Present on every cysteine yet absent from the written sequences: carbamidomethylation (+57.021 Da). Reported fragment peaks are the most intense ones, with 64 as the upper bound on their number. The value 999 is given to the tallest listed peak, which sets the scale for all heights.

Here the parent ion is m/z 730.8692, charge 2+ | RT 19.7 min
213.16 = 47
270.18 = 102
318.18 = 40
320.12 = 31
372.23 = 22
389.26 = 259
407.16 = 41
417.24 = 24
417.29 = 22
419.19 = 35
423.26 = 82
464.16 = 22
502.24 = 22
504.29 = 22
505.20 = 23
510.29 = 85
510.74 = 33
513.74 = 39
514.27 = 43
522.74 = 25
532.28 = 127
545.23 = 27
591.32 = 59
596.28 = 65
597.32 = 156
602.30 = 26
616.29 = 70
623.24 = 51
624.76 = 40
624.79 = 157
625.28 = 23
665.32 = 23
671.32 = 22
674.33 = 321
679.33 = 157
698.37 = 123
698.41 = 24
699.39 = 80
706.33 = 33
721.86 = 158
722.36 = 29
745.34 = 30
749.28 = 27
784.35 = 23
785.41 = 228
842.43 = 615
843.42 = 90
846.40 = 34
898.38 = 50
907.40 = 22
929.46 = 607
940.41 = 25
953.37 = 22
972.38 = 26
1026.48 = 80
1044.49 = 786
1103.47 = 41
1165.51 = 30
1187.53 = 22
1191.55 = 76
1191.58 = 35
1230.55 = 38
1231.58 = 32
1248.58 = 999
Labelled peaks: 423.26 y3+ | 510.29 y4+ | 597.32 y5+ | 698.37 y6+ | 785.41 y7+ | 842.43 y8+ | 929.46 y9+ | 1044.49 y10+ | 522.74 y10++ | 1191.55 y11+ | 596.28 y11++ | 1248.58 y12+ | 624.79 y12++ | 674.33 y13++ | 213.16 b2+ | 270.18 b3+ | 417.24 b4+ | 532.28 b5+ | 1026.48 y10-H2O+ | 513.74 y10-H2O++ | 1230.55 y12-H2O+ | 665.32 y13-H2O++ | 514.27 b5-H2O+ | 745.34 b8-H2O+ | 846.40 b9-H2O+ | 389.26 a4+ | 721.86 p-H2O++ | 722.36 p-NH3++ | 320.12 int(GFD) | 407.16 int(GFDS)
Top candidate: LVGFDSGSTSSYLK, 0.99
Modified residues: none
Elemental formula: C65H101N15O23
Theoretical neutral mass: 1459.7195 Da
Error: +3.0 ppm
Share of listed intensity explained: 81%
Bonds covered: 11 of 13
Order taken from the database: Y12-K14

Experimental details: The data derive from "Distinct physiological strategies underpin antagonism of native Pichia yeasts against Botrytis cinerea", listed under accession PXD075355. Species in the dataset: Pichia kudriavzevii and Pichia kluyveri. The sample: material: cells from culture; treatment: mono-culture. The proteins were cleaved with trypsin. The mass spectrometer was timsTOF Pro.